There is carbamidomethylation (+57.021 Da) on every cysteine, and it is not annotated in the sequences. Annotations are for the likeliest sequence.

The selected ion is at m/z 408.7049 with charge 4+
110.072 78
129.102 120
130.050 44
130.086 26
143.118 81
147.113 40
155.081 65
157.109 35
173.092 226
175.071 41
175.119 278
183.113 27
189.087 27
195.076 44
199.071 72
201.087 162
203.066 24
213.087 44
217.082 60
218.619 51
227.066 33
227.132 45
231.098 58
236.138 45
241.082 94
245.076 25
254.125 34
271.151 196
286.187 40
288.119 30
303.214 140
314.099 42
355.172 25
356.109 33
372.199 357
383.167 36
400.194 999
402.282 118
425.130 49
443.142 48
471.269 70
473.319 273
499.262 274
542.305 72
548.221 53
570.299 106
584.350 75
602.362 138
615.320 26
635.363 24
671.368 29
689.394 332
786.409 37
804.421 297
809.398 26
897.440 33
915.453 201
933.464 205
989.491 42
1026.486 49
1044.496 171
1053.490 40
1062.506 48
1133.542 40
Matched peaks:
175.12 → y1
303.21 → y2
402.28 → y3
473.32 → y4
602.36 → y5
689.39 → y6
804.42 → y7
933.46 → y8
1062.51 → y9
1133.54 → y10
271.15 → b2
400.19 → b3
499.26 → b4
570.30 → b5
157.11 → y1-H2O
286.19 → y2-NH3
584.35 → y5-H2O
786.41 → y7-H2O
915.45 → y8-H2O
1044.50 → y9-H2O
254.13 → b2-NH3
383.17 → b3-NH3
372.20 → a3
471.27 → a4
542.31 → a5
173.09 → int(AE-CO)
175.07 → int(DS-CO)
189.09 → int(SE-CO)
199.07 → int(SE-H2O)
201.09 → int(AE)
203.07 → int(DS)
217.08 → int(SE)
227.07 → int(ED-H2O)
245.08 → int(ED)
288.12 → int(SEA)
ID: RNEVAEEDSEAVKR
P(correct): 99%
Elemental formula: C65H110N22O27
Theoretical neutral mass: 1630.7911 Da
Bond coverage: 12 of 13
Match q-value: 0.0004
Order not fixed by the main ion series: R1-N2

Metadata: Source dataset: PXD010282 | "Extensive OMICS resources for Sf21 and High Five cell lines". Organisms in this study: Spodoptera frugiperda and Trichoplusia ni. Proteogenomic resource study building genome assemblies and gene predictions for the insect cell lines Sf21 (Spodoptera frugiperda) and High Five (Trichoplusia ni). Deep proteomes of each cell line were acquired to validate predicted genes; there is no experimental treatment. The sample: strain: Sf21; material: cells; extract: tryptic peptides, high pH reversed-phase prefractionated; method: MaxQuant Andromeda peak list, HCD FTMS. Proteolytic enzyme: trypsin. The peak lists were processed by MaxQuant, which moves fragments of known charge to their 1+ m/z.